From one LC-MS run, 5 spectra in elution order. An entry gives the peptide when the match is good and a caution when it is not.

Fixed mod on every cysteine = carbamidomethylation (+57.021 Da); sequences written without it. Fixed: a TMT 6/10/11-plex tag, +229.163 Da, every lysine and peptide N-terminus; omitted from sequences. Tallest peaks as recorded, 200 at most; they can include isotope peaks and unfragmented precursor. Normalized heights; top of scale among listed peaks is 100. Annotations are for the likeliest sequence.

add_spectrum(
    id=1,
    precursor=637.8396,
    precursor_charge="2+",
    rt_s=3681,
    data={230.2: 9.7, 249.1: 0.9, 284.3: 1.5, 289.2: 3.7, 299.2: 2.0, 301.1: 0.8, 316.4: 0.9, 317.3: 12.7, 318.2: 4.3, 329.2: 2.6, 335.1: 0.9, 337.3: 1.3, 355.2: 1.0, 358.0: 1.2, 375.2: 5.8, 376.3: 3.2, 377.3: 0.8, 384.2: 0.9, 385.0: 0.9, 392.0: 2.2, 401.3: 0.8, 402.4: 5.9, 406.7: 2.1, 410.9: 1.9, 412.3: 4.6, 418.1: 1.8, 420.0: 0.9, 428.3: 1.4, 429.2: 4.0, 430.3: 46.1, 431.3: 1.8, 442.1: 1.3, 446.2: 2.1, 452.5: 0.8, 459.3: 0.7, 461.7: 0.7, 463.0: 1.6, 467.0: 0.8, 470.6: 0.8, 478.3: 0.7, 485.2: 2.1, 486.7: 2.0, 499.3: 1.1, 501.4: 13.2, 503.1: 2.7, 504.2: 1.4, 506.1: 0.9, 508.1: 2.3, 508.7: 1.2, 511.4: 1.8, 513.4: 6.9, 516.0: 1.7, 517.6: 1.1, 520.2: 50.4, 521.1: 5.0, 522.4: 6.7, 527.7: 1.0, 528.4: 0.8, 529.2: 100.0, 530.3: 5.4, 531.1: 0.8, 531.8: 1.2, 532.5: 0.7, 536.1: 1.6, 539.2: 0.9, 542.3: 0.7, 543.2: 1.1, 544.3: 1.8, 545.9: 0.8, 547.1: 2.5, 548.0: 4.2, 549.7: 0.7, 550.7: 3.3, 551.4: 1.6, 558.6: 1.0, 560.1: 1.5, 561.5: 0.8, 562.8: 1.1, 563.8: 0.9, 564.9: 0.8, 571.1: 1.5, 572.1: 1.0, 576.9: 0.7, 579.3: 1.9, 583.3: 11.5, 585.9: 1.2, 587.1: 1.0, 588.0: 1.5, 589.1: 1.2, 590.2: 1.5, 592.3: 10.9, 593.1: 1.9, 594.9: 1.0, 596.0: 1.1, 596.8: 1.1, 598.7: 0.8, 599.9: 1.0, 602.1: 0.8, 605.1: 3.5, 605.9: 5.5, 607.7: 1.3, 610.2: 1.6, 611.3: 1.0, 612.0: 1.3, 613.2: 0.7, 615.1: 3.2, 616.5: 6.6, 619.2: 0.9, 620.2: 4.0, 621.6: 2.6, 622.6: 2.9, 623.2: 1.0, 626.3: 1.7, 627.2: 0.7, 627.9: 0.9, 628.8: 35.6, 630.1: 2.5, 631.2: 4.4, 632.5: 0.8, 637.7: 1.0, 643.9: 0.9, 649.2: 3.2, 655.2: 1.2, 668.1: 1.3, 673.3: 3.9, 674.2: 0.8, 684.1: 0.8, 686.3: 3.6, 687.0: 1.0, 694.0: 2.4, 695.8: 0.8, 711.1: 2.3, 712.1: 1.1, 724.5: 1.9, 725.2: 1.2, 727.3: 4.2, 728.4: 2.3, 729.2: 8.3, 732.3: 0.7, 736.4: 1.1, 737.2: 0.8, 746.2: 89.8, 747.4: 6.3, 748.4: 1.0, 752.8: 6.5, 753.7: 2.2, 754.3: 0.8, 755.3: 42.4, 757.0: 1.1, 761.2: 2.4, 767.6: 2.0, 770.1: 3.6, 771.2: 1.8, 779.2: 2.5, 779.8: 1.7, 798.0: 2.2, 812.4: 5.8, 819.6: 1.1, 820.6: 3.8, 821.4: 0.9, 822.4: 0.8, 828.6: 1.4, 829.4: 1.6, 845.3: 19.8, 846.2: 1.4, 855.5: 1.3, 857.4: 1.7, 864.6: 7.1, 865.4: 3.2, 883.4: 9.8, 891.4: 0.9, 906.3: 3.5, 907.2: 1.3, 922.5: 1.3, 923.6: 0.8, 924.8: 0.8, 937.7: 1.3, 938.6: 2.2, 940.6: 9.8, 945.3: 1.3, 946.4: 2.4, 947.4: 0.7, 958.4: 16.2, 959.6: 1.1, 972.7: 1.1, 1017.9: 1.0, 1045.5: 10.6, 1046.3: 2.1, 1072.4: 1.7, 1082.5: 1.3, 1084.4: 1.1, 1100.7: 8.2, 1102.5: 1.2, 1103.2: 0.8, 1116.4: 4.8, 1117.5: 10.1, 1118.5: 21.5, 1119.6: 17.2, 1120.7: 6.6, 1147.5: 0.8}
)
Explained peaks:
392.0: y(3)
520.2: y(5)
649.2: y(6)
746.2: y(7)
845.3: y(8)
958.4: y(9)
317.3: b(1)
430.3: b(2)
529.2: b(3)
755.3: b(5)
812.4: b(6)
883.4: b(7)
940.6: b(8)
1100.7: b(9)
375.2: y(3)-NH3
446.2: y(4)-NH3
503.1: y(5)-NH3
631.2: y(6)-H2O
729.2: y(7)-NH3
412.3: b(2)-H2O
289.2: a(1)
501.4: a(3)
628.8: p-H2O²⁺
431.3: b(2) iso1
521.1: y(5) iso1
530.3: b(3) iso1
846.2: y(8) iso1
959.6: y(9) iso1
Peptide matches: {"SLVPEGAGCR": 0.99}
Precursor mass error: -0.4 ppm
Explained intensity: 57%
Protein match: START domain-containing protein (PAPYR_6542, A0ABQ8UKN4)
Protein's organism: Paratrimastix pyriformis

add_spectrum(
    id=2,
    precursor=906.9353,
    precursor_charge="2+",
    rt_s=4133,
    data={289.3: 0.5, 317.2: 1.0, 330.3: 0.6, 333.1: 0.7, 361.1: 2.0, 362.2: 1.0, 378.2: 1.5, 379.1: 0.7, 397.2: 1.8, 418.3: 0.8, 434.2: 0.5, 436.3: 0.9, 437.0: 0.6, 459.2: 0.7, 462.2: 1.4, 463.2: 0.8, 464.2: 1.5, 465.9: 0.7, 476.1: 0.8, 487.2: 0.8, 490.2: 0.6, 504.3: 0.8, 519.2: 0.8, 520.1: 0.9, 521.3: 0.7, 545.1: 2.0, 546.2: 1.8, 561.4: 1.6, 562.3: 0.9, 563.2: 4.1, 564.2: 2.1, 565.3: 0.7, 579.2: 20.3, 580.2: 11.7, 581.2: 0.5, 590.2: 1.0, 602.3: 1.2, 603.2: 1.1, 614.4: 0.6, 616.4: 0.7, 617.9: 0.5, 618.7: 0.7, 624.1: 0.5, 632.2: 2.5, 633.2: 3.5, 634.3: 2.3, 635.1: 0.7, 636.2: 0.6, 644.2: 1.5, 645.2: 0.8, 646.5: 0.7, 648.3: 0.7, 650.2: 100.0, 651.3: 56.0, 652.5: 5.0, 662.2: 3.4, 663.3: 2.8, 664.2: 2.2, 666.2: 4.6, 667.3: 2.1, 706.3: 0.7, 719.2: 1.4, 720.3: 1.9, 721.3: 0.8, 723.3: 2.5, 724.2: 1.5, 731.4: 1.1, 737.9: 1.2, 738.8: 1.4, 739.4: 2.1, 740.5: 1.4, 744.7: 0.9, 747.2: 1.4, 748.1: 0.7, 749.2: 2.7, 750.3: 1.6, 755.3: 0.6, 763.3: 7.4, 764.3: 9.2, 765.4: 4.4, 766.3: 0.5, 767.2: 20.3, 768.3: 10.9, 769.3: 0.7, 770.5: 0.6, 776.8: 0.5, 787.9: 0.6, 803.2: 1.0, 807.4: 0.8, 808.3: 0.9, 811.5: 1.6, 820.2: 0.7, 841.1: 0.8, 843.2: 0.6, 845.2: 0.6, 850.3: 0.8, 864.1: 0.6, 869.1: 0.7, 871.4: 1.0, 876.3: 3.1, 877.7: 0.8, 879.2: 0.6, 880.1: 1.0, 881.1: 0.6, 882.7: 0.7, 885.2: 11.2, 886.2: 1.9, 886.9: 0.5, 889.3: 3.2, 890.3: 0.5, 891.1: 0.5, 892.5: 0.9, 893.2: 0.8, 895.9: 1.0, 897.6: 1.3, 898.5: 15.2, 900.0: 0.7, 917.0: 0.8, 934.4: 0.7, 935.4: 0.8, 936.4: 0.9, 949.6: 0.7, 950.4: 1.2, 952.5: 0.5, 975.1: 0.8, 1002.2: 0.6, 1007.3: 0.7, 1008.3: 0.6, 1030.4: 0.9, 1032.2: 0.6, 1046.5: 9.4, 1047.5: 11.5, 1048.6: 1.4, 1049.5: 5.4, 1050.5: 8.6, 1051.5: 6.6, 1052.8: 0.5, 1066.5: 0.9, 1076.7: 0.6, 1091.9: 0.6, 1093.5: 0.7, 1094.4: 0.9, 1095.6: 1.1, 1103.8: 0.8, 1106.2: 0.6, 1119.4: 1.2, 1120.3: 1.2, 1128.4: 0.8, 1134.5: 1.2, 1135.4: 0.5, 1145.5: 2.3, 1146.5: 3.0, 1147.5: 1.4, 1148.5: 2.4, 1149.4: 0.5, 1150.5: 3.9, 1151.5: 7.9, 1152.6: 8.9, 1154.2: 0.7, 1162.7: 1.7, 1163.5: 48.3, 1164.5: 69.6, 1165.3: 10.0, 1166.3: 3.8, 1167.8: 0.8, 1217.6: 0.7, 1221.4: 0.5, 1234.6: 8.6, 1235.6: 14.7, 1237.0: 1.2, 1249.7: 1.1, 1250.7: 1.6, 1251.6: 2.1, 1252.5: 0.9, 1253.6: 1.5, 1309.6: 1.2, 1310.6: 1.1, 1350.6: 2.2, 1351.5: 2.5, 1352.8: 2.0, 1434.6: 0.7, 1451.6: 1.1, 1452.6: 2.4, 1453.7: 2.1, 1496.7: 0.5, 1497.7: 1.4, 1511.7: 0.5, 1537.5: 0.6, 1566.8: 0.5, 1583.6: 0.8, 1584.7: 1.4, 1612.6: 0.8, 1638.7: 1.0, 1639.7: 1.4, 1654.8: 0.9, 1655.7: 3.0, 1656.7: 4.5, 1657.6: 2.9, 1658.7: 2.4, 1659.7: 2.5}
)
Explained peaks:
650.2: y(5)
1046.5: y(9)
1234.6: y(11)
579.2: b(3)
666.2: b(4)
767.2: b(5)
1163.5: b(9)
632.2: y(5)-H2O
633.2: y(5)-NH3
749.2: b(5)-H2O
1145.5: b(9)-H2O
739.4: a(5)
651.3: y(5) iso1
667.3: b(4) iso1
750.3: b(5)-H2O iso1
768.3: b(5) iso1
Peptide matches: {"SFDSTPPSDPSYQR": 0.98}
Precursor mass error: +1.7 ppm
Explained intensity: 42%
Protein match: COMPASS component SPP1 (PAPYR_6242, A0ABQ8UI68)
Protein's organism: Paratrimastix pyriformis

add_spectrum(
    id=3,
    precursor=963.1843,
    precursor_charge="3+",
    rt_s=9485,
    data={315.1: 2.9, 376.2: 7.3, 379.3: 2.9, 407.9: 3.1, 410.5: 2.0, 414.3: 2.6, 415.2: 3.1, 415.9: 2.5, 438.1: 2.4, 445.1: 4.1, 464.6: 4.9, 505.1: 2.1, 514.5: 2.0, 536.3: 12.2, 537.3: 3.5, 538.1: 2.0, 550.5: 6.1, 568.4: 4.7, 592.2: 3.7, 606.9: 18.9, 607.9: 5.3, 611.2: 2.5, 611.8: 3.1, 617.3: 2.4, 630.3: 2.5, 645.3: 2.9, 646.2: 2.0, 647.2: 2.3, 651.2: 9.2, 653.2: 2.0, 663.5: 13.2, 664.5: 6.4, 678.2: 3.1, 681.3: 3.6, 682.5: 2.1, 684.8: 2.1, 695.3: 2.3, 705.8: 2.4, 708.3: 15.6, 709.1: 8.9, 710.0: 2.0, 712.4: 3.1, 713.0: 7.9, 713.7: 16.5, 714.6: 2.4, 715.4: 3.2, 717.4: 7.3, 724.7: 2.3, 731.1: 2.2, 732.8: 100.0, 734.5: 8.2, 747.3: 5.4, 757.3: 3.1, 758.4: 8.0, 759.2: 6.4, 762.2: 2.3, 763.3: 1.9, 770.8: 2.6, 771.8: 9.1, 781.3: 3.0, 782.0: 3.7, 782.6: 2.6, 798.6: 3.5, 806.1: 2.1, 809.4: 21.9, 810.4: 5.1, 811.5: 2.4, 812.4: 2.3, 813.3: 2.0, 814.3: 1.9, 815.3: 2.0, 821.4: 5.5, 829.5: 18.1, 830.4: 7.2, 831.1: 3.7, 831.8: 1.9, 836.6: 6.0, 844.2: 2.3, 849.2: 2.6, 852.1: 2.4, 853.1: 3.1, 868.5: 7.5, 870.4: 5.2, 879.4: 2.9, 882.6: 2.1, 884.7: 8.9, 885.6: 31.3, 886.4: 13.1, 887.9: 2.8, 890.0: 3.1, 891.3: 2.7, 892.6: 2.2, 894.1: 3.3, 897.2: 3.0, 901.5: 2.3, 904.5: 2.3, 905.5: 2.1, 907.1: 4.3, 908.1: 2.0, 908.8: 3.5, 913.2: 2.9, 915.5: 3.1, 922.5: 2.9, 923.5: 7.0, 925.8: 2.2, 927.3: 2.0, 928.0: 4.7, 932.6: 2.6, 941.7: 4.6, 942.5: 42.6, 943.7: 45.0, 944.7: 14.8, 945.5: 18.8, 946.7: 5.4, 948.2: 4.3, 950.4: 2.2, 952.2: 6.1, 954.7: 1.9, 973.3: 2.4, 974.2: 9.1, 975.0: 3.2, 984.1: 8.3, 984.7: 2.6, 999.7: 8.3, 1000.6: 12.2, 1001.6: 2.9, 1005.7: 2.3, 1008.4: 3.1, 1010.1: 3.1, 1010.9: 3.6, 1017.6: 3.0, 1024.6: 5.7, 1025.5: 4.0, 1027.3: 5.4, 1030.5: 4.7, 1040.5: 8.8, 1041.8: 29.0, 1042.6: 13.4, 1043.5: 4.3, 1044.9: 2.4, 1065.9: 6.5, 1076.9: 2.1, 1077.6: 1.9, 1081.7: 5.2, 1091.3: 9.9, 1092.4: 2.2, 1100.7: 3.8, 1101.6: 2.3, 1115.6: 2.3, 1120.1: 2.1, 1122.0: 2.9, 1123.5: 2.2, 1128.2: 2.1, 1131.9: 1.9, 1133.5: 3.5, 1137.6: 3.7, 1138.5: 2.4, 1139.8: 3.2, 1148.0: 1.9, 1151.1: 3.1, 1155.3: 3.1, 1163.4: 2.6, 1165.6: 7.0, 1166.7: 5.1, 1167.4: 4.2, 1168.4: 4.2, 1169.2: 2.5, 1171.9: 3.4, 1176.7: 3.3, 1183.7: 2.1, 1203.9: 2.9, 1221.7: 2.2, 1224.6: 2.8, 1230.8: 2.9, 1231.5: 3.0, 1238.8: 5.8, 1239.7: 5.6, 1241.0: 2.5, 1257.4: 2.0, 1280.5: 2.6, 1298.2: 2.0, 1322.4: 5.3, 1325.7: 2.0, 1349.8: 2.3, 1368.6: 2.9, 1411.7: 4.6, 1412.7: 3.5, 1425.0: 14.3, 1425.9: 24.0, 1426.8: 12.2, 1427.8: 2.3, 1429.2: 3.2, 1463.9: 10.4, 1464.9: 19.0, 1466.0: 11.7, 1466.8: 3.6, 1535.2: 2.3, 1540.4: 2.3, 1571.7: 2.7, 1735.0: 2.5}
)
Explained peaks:
376.2: y(1)
536.3: y(2)
651.2: y(3)
708.3: y(4)
809.4: y(5)
922.5: y(6)
1165.6: y(8)
758.4: b(6)
829.5: b(7)
942.5: b(8)
999.7: b(9)
1349.8: b(13)
1040.5: b(19)²⁺
904.5: y(6)-H2O
537.3: y(2) iso1
709.1: y(4) iso1
830.4: b(7) iso1
1166.7: y(8) iso1
Peptide matches: {"GSATVLAIGPGPVEMINEITGDCK": 0.99}
Precursor mass error: +2.6 ppm
Explained intensity: 16%
Protein match: peptidyl-tRNA hydrolase (PAPYR_108, A0ABQ8UUW1)
Protein's organism: Paratrimastix pyriformis

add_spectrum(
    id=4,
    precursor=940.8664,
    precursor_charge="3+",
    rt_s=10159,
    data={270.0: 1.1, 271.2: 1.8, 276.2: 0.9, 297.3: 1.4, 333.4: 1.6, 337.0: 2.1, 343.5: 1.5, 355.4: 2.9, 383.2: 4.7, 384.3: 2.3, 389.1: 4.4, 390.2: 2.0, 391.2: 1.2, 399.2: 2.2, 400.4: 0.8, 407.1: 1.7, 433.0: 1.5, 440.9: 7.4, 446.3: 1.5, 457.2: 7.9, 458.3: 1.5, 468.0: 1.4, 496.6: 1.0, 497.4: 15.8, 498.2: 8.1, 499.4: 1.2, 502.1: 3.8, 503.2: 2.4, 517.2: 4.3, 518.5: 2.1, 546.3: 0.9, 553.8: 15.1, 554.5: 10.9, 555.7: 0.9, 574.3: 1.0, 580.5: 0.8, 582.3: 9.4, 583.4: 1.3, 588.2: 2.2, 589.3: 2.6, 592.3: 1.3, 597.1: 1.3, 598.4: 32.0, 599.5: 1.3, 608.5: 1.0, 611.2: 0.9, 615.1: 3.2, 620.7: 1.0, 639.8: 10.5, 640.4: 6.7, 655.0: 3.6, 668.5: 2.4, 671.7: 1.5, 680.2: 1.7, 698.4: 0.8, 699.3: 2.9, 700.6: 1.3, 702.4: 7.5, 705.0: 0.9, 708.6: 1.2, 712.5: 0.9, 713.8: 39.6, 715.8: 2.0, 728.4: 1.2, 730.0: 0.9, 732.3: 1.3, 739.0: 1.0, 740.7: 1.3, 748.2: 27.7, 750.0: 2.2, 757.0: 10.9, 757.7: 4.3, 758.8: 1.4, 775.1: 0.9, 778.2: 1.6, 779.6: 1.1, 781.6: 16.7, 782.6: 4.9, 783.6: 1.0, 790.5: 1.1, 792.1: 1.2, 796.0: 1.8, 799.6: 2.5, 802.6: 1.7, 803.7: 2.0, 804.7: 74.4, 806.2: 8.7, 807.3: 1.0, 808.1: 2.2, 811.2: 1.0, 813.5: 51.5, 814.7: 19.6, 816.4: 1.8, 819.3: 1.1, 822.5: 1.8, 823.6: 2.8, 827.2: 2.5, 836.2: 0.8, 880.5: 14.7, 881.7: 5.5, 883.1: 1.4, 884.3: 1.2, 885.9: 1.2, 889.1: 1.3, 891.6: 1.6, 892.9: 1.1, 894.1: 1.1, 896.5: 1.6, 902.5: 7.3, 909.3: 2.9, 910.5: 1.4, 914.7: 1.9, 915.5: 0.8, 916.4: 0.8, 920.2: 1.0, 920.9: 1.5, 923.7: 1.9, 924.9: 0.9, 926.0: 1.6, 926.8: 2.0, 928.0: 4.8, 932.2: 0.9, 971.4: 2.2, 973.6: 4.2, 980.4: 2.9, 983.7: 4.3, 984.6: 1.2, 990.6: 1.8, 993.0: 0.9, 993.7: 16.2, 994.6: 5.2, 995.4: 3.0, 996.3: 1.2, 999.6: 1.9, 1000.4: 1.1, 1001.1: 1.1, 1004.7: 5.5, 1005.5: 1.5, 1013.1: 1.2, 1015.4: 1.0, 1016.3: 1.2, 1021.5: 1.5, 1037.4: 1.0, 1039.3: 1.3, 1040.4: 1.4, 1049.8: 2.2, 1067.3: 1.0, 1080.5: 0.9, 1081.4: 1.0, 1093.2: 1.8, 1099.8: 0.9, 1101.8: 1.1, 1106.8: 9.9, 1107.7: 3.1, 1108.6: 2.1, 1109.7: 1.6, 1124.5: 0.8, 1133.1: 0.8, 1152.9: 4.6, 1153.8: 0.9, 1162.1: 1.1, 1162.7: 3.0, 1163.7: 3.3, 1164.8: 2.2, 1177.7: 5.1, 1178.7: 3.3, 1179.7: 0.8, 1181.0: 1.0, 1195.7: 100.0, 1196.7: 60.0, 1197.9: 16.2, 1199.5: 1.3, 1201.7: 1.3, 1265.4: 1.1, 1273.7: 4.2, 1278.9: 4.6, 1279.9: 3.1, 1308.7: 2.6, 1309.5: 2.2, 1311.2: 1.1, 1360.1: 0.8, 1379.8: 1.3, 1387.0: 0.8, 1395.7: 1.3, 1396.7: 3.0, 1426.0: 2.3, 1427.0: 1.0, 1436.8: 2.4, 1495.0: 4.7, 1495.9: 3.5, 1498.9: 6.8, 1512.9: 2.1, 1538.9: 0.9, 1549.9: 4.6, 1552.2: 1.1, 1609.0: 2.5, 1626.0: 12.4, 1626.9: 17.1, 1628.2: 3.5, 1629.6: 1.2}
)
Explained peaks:
813.5: y(7)
983.7: y(9)
1195.7: y(11)
598.4: y(11)²⁺
1308.7: y(12)
655.0: y(12)²⁺
554.5: b(3)
668.5: b(5)
781.6: b(6)
880.5: b(7)
993.7: b(8)
497.4: b(8)²⁺
1106.8: b(9)
553.8: b(9)²⁺
1163.7: b(10)
1278.9: b(11)
713.8: b(12)²⁺
1512.9: b(13)
757.0: b(13)²⁺
1626.0: b(14)
1004.7: b(18)²⁺
1152.9: b(21)²⁺
1177.7: y(11)-H2O
748.2: b(13)-H2O²⁺
804.7: b(14)-H2O²⁺
555.7: b(3) iso1
782.6: b(6) iso1
881.7: b(7) iso1
984.6: y(9) iso1
994.6: b(8) iso1
1107.7: b(9) iso1
1164.8: b(10) iso1
1196.7: y(11) iso1
1279.9: b(11) iso1
1309.5: y(12) iso1
Peptide matches: {"LNPGGIVILGDFSIPDGLPQAQLTR": 0.99}
Precursor mass error: +0.9 ppm
Explained intensity: 59%
Protein match: Uncharacterized protein (PAPYR_5081, A0ABQ8UQP4)
Protein's organism: Paratrimastix pyriformis

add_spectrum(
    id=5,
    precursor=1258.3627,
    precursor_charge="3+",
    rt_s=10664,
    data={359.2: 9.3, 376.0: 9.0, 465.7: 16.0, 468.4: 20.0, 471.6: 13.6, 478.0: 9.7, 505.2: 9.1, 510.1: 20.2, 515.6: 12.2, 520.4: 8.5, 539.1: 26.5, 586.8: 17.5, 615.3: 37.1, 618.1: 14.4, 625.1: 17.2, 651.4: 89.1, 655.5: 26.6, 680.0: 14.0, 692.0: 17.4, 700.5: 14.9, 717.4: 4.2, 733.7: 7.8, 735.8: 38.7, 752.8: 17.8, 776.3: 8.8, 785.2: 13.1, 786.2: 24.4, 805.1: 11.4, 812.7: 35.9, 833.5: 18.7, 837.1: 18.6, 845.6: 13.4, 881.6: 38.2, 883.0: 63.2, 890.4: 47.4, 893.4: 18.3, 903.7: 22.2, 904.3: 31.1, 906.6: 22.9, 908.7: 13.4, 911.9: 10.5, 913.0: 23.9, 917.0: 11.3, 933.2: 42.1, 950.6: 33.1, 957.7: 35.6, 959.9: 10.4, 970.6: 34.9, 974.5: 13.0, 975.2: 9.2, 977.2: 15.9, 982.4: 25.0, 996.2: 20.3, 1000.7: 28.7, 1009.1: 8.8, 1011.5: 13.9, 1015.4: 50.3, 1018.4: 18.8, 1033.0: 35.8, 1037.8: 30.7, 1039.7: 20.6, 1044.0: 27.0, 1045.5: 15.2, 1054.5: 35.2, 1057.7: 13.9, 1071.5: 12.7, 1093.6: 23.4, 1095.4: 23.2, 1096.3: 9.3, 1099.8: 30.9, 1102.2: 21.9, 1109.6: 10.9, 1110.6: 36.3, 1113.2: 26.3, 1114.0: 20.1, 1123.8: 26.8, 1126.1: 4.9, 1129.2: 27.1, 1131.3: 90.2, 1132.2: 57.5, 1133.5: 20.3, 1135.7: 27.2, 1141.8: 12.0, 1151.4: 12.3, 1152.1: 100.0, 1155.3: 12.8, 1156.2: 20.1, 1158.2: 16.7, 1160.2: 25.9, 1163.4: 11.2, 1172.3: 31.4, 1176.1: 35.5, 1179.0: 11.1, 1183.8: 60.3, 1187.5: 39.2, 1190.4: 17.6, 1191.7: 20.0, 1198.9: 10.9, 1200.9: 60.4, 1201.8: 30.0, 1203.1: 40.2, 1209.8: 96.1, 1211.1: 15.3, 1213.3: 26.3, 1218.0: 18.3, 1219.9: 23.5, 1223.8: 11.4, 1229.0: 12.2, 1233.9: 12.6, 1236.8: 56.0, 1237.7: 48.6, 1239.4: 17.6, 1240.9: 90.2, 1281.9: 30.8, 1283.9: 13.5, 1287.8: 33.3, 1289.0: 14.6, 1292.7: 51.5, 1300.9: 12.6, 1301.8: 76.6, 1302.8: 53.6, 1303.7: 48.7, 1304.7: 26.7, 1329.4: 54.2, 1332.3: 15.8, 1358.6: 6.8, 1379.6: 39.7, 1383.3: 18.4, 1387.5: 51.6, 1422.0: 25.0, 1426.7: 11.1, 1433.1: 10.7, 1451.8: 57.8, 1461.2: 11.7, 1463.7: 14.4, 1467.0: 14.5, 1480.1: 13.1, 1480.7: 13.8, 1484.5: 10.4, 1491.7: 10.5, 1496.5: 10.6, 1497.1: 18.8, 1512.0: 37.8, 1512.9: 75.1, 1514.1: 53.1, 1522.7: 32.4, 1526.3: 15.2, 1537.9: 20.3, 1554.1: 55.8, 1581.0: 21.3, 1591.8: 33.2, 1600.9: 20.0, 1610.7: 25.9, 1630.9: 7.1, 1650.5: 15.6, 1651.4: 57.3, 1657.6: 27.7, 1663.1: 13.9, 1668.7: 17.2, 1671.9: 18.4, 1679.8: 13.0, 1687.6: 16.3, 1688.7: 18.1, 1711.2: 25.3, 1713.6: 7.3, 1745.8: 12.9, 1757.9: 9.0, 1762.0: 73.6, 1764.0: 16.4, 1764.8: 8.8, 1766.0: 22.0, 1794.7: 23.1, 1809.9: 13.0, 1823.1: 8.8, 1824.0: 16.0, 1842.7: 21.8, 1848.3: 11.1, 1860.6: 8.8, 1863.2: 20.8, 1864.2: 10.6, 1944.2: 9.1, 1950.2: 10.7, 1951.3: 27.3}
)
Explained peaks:
615.3: y(6)
833.5: y(18)²⁺
1054.5: b(19)²⁺
1126.1: b(21)²⁺
1671.9: b(33)²⁺
1764.0: b(16)-H2O
881.6: b(8) or y(27)³⁺
1764.8: b(16)-H2O iso1
Peptide matches: {"AGARGAPAHLQPLQSPLGRAALPEATATPAGPSAQGR": 0.35, "ATITPVESTATPLPTISTPPAAAVMQVLCFTK selected as M+1": 0.10}

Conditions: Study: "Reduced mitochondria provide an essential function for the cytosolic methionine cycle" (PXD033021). Derived from Paratrimastix pyriformis. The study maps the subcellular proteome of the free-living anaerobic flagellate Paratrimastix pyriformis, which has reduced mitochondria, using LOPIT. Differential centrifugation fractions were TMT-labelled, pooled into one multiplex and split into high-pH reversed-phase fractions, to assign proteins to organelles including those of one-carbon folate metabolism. For digestion, trypsin was used. The spectra come from Orbitrap Fusion, and fragmentation was by CID. Expect fragment mass errors of up to 0.5 m/z.